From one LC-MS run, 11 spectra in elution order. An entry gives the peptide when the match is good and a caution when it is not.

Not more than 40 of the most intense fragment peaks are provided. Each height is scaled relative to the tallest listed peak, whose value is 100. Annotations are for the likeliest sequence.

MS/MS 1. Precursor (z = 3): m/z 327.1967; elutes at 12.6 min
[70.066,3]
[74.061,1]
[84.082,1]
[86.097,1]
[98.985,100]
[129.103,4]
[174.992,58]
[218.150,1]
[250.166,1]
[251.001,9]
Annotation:
y2	218.15
y5++	250.17
a1	74.06
Imm-P	70.07
Imm-K-NH3	84.08
Imm-L/I	86.10
Sequences that fit:
1) THKNPALKA, probability 90%

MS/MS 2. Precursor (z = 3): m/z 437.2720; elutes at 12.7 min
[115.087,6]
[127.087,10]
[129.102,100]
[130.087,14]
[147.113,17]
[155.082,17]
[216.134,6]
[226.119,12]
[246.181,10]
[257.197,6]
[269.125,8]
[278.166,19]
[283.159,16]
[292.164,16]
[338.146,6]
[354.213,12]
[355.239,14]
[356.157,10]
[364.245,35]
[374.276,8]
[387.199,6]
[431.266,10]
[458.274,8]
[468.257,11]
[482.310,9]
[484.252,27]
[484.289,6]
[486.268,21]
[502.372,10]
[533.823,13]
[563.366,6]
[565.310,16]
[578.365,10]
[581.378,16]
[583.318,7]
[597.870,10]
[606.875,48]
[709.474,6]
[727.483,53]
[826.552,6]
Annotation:
y1	147.11
y2	246.18
y3	374.28
y4	502.37
y6	727.48
y6++	364.25
y7	826.55
y11++	578.37
y12++	606.88
b2	155.08
b4	269.13
b5	356.16
b6	484.25
b7	583.32
b7++	292.16
y1-H2O	129.10
y1-NH3	130.09
y12-H2O++	597.87
b5-H2O	338.15
b7-H2O	565.31
b7-H2O++	283.16
a2	127.09
precursor-H2O+++	431.27
internal SK	216.13
internal PQ	226.12
internal KK	257.20
internal PQK	354.21
internal PQKK	482.31
internal PQKKV	581.38
Sequences that fit:
1) PGGGSKVPQKKVK, probability 99%

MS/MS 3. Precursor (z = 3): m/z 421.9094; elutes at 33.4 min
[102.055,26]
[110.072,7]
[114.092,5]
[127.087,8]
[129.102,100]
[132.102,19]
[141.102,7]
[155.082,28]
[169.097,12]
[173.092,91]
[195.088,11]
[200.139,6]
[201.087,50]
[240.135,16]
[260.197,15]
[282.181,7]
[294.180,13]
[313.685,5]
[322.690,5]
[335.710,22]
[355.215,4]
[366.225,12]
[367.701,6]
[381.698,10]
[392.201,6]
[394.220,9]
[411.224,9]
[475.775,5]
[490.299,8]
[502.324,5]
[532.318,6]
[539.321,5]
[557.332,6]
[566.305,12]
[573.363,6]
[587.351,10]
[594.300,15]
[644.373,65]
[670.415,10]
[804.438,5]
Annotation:
y1	132.10
y2	260.20
y4	502.32
y5	573.36
y6	670.42
y6++	335.71
y10++	532.32
y10+++	355.22
b2	201.09
b6	594.30
b8++	381.70
y1-H2O	114.09
a2	173.09
a6	566.31
internal PAL	282.18
internal AKGH	394.22
internal PALE	411.22
internal PALEK	539.32
Imm-E	102.06
Imm-H	110.07
Sequences that fit:
1) AEAKGHPALEKL, probability 99%

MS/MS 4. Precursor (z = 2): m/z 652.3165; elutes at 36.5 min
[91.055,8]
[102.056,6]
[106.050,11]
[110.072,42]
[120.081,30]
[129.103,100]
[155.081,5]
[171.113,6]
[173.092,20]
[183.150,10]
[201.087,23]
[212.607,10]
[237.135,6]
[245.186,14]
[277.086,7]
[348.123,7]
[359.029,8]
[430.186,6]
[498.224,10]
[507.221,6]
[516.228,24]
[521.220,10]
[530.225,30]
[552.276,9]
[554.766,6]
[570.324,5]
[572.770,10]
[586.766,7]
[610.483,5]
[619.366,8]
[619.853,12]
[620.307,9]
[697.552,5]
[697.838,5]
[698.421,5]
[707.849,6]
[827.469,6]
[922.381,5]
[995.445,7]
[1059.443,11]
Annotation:
y2	245.19
y5	570.32
y6	698.42
y7	827.47
y9++	552.28
b2	201.09
b3	348.12
b8	922.38
b9	1059.44
b9++	530.23
b10++	586.77
b9-CH4SO	995.45
b9-H2O++	521.22
a2	173.09
Imm-E	102.06
Imm-H	110.07
Sequences that fit:
1) AEM[Oxidation]EEKTSHIL, probability 99%

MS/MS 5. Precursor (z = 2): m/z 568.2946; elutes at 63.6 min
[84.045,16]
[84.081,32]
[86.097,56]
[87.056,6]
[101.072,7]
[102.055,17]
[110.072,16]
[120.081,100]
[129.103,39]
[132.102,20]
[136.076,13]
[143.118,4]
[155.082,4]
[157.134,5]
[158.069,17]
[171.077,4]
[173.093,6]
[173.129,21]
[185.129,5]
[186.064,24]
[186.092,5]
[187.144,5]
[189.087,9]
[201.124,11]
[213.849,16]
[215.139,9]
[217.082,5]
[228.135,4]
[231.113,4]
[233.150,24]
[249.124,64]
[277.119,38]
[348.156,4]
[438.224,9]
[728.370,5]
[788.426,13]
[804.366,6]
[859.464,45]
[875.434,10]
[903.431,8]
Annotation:
y1	132.10
y2	233.15
y7	788.43
y8	859.46
b2	277.12
b3	348.16
b7	804.37
b8	903.43
y2-H2O	215.14
a2	249.12
a8	875.43
internal VT-CO	173.13
internal VT	201.12
internal QV	228.14
Imm-E-H2O	84.05
Imm-L/I	86.10
Imm-Q	101.07
Imm-E	102.06
Imm-F	120.08
Sequences that fit:
1) FEAGDRQVTL, probability 99%

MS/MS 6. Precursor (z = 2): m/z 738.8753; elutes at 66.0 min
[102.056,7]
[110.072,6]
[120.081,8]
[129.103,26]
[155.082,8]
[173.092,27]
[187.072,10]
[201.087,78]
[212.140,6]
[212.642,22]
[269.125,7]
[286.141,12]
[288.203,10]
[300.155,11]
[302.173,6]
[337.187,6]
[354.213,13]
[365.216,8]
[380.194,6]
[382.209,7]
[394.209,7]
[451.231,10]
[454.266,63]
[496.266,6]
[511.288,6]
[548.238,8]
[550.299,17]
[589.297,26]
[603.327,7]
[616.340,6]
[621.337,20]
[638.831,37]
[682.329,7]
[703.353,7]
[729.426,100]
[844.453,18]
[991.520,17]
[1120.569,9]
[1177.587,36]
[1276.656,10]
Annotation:
y2	288.20
y6	729.43
y6++	365.22
y7	844.45
y8	991.52
y8++	496.27
y9	1120.57
y10	1177.59
y10++	589.30
y11	1276.66
y11++	638.83
y12++	703.35
b2	201.09
b3	300.16
a2	173.09
internal GE	187.07
internal EVG	286.14
Imm-E	102.06
Imm-F	120.08
Sequences that fit:
1) AEVGEFDPSKERL, probability 99%

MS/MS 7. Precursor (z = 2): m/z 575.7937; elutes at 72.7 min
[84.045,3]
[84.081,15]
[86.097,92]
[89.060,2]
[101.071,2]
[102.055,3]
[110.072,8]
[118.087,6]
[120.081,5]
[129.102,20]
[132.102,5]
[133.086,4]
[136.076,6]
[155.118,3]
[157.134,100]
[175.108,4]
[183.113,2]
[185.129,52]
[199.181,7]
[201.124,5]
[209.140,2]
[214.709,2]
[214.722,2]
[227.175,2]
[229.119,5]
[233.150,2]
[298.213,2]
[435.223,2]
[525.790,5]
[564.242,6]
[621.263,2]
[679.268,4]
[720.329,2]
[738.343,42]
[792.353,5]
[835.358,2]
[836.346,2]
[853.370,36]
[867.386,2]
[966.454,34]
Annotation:
y1	118.09
y2	175.11
y6	738.34
y7	853.37
y8	966.45
b2	185.13
b3	298.21
y6-H2O	720.33
y7-H2O	835.36
y7-NH3	836.35
a2	157.13
internal LL-CO	199.18
internal LD-CO	201.12
internal LL	227.18
internal LD	229.12
internal DYRE	564.24
Imm-E-H2O	84.05
Imm-L/I	86.10
Imm-E	102.06
Imm-Y	136.08
Sequences that fit:
1) ALLDYREDGV, probability 98%

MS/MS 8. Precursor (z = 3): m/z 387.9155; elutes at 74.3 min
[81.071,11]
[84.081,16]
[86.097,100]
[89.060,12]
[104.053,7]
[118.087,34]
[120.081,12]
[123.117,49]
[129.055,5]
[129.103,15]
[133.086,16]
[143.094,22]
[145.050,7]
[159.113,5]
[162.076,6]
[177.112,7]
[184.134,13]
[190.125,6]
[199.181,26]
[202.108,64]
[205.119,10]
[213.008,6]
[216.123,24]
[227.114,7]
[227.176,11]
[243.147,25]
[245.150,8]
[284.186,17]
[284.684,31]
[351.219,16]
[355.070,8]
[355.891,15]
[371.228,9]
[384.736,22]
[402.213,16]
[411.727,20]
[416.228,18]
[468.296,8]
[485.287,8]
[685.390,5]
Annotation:
y1	118.09
y2	205.12
b4-NH3	485.29
b4-NH3++	243.15
Imm-K-NH3	84.08
Imm-L/I	86.10
Imm-M	104.05
Sequences that fit:
1) KM[Oxidation]IIKLITSV, probability 60%

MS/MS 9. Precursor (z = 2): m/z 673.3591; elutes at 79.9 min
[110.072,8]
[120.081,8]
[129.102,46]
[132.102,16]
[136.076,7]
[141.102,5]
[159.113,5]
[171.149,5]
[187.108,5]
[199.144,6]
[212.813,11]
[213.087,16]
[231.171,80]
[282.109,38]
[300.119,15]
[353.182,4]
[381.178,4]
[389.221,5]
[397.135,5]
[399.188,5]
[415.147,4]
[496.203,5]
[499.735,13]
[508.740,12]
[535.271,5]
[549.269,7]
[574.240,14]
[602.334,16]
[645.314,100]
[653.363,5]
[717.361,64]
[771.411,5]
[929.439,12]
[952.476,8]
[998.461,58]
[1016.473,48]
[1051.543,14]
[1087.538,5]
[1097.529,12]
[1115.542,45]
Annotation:
y1	132.10
y2	231.17
b3	389.22
b5	602.33
b6	717.36
b8	929.44
b9	1016.47
b9++	508.74
b10	1115.54
b6-CH4SO	653.36
b9-CH4SO	952.48
b9-H2O	998.46
b9-H2O++	499.74
b10-CH4SO	1051.54
b10-H2O	1097.53
b10-H2O++	549.27
internal SV-CO	159.11
internal VV-CO	171.15
internal SV	187.11
internal VV	199.14
internal DP	213.09
internal PDS-H2O	282.11
internal PDS	300.12
internal PDSV	399.19
internal DPDS	415.15
Sequences that fit:
1) KLM[Oxidation]NVDPDSVVL, probability 99%

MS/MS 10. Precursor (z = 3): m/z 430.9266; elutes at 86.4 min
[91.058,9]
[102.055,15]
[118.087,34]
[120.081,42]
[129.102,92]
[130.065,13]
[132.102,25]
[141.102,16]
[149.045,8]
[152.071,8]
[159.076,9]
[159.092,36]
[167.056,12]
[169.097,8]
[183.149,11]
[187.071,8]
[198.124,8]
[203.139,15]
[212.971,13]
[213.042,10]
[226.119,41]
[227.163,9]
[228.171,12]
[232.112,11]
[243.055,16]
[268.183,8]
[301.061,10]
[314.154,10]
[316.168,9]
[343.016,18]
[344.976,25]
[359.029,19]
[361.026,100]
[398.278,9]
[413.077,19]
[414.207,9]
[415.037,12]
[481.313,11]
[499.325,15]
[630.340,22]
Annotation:
y1	118.09
b2	228.17
b4	398.28
b5	499.33
b5-H2O	481.31
Imm-F	120.08
Imm-W	159.09
Sequences that fit:
1) KVLGTVKWFNV, probability 90%

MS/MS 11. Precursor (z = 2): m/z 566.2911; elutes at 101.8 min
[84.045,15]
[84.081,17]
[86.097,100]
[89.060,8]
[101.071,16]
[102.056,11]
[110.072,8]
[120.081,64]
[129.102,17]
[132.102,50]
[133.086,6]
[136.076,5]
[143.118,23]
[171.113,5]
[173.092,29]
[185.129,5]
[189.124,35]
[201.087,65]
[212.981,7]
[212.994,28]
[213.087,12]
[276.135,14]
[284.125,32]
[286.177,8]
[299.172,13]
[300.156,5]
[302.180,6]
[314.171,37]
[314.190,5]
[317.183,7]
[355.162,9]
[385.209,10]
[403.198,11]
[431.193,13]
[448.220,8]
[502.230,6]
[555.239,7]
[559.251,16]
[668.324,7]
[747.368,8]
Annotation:
y1	132.10
y2	189.12
y3	317.18
y7	747.37
b2	201.09
b3	314.17
b4	385.21
b7	668.32
y2-H2O	171.11
y3-H2O	299.17
y3-NH3	300.16
a2	173.09
a3	286.18
internal IA	185.13
internal PD	213.09
internal FQ	276.14
internal APD	284.13
internal APDA	355.16
internal PDAF	431.19
internal PDAFQ	559.25
Imm-E-H2O	84.05
Imm-L/I	86.10
Imm-Q	101.07
Imm-E	102.06
Imm-F	120.08
Sequences that fit:
1) AEIAPDAFQGL, probability 99%

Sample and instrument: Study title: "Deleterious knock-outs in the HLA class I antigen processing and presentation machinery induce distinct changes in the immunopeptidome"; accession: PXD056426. The analysed material came from Homo sapiens. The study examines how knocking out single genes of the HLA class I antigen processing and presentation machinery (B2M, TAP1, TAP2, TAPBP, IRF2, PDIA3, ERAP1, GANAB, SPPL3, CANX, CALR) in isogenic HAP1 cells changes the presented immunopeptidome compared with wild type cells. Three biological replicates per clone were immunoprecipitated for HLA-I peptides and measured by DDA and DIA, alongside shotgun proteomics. Conditions of this sample: strain: HAP1; material: cultured cells; extract: HLA class I immunopeptides (W6/32 immunoprecipitation). Protease digestion: not performed. Fragmentation was carried out by HCD, with Q Exactive HF as the instrument.